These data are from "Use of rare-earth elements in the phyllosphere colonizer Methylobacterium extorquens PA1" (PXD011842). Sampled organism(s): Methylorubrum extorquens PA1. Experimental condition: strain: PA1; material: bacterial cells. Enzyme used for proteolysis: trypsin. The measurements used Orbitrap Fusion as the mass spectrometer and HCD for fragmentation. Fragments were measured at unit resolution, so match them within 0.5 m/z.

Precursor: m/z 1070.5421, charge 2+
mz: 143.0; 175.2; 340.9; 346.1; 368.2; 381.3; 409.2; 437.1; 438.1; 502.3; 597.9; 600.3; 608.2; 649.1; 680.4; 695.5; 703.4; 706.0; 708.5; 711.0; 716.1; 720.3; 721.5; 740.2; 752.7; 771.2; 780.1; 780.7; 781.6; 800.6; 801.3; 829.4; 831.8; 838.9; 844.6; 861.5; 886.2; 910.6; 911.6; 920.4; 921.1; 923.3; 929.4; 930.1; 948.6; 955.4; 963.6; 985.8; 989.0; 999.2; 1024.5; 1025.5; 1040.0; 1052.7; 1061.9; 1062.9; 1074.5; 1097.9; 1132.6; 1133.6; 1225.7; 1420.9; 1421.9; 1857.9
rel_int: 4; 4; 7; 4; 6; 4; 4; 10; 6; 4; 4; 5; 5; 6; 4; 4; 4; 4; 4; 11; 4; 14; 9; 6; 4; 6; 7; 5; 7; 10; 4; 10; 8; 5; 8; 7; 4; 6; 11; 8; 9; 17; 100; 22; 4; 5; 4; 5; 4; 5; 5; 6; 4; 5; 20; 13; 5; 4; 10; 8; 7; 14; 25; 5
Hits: {"GLIPSDHPVSINAVSGYSGGGR": "strong, 90%"}
Modifications: none
Formula: C92H146N28O31
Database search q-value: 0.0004
Source protein: N-acetyl-gamma-glutamyl-phosphate reductase (argC, A0A1S1P5A1)
Species: Methylorubrum extorquens
Neutral mass: 2139.070 Da
Order taken from the database: G1-I3, S5-H7, P8-I11, A13-V14, S15-S18
What each peak is:
143.0	a2
175.2	y1
346.1	y4
381.3	b4
711.0	y15²⁺
720.3	b7
740.2	y8
910.6	y10
929.4	y19²⁺
1024.5	y11
1420.9	y15